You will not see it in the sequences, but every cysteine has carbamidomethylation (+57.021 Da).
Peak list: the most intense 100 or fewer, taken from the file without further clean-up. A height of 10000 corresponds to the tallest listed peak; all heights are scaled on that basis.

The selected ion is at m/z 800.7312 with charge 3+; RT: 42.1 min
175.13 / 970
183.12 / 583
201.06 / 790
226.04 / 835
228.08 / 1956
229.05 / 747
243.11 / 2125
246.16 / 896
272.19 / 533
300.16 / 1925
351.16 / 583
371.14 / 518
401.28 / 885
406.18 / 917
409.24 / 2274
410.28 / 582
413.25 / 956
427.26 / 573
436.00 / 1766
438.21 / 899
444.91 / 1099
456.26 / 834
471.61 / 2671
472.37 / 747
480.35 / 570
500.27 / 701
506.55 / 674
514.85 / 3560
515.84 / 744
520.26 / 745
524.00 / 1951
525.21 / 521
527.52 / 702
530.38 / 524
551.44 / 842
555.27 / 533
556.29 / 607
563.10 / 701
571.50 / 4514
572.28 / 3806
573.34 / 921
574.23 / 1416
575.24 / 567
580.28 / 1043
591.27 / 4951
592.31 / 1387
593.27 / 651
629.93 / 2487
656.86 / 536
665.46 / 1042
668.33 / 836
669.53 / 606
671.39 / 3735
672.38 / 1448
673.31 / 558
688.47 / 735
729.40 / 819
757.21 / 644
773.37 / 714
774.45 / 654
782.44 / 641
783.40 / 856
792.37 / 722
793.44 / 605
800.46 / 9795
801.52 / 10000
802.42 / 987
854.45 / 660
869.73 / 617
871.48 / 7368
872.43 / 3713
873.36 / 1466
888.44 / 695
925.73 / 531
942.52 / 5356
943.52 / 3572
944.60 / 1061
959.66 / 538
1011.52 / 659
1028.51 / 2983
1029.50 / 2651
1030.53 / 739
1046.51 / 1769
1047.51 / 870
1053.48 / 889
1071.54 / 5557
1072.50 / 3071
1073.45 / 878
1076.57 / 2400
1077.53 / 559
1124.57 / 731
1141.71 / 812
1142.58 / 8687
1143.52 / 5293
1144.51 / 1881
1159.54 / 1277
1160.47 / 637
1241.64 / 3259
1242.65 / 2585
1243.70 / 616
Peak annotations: 175.13 y1, 246.16 y2, 409.24 y3, 572.28 y4, 671.39 y5, 871.48 y7, 942.52 y8, 1071.54 y9, 1142.58 y10, 1241.64 y11, 243.11 b2, 406.18 b3, 520.26 b4, 591.27 b5, 688.47 b6, 888.44 b8, 1046.51 b10, 1159.54 b11, 580.28 b11^2+, 629.93 b12^2+, 665.46 b13^2+, 555.27 y4-17, 782.44 y6-18, 854.45 y7-17, 1124.57 y10-18, 574.23 b5-17, 1028.51 b10-18, 571.50 b11-18^2+, 783.40 b7-18 or y6-17, 410.28 y3 isotope, 573.34 y4 isotope, 575.24 b5-17 isotope, 592.31 b5 isotope, 672.38 y5 isotope, 872.43 y7 isotope, 943.52 y8 isotope, 1047.51 b10 isotope, 1072.50 y9 isotope, 1143.52 y10 isotope, 1160.47 b11 isotope, 1242.65 y11 isotope
Match: NQYNAPISASLVAEAAEVYYAR
Confidence: very strong
Modifications: none
Mass error: -1.7 ppm
Explained intensity: 56%
Cleavages seen: 17 of 21
Precursor neutral mass: 2399.172 Da

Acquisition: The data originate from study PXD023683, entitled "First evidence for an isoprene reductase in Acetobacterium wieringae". Conditions of this sample: organism: enrichment culture (Acetobacterium wieringae and Comamonas sp.); material: cells; medium: H2/bicarbonate minimal medium; treatment: isoprene; time: 10 days. The proteins had been digested by trypsin. Peptides were fragmented with HCD and the spectra were recorded on Orbitrap Fusion Lumos. Fragment m/z values are accurate only to about 0.5.